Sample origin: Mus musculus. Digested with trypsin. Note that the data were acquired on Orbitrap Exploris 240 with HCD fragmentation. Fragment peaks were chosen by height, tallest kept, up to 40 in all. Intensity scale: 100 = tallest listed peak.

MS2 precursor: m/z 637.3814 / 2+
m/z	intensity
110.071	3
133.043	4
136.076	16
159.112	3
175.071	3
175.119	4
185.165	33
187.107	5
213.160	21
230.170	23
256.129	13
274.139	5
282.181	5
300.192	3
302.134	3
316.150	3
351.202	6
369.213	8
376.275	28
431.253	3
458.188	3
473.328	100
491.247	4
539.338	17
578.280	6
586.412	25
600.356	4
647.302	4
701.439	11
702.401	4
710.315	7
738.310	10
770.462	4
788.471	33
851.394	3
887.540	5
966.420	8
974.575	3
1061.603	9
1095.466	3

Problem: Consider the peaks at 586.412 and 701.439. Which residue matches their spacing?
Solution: Taking the difference yields 115.027, in agreement with aspartate (D), residue mass 115.027.

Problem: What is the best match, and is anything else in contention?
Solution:
- LVSSVSDLPK[TMT6plex] | 0.99

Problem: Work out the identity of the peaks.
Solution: y2 at 473.328, a2 at 185.165, y5 at 788.471, y1 at 376.275, y3 at 586.412, whole tag at 230.170, b2 at 213.160, internal VSS-H2O at 256.129, y4 at 701.439, y8 at 1061.603, b4-H2O at 369.213, internal VS at 187.107, internal VSS at 274.139, b3-H2O at 282.181, y6 at 887.540, y5-H2O at 770.462, b3 at 300.192, internal VS-CO at 159.112, y7 at 974.575, internal SDL at 316.150, internal VSD at 302.134, internal SS at 175.071

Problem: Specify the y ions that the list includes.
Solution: y1, y2, y3, y4, y5, y6, y7 and y8.